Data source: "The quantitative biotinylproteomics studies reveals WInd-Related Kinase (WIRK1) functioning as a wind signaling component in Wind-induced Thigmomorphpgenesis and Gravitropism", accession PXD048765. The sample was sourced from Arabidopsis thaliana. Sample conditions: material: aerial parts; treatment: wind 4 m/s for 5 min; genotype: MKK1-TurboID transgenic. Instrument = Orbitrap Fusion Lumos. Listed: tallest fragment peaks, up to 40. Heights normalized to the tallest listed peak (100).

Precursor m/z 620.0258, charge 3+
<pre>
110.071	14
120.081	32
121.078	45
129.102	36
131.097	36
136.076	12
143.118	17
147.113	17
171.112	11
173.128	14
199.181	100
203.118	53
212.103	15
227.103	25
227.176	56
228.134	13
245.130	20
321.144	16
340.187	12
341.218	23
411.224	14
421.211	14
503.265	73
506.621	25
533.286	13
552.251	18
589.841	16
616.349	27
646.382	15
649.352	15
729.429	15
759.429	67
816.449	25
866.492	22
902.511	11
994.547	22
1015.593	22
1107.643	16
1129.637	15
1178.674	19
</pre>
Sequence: ILNPEIAIQHILPC(cam)VK
P(correct): 35%
Other candidates: LLNPELAIQHILPC(cam)VK [30%]; ILNPELAIQHILPC(cam)VK [30%]
I/L variants: identical fragment masses.
Precursor neutral mass: 1857.056 Da
Fragment ions for the leading candidate: imm. H 110.071 | y1-H2O 129.102 | y1 147.113 | a2 199.181 | NP internal 212.103 | PE internal 227.103 | b2 227.176 | LN internal 228.134 | PEI internal 340.187 | b3 341.218 | PEIA internal 411.224 | y4 503.265 | y13³⁺ 506.621 | y10²⁺ 589.841 | y5 616.349 | y11²⁺ 646.382 | y6 729.429 | y13²⁺ 759.429 | y14²⁺ 816.449 | y7 866.492 | y8 994.547 | y9 1107.643 | b10 1129.637 | y10 1178.674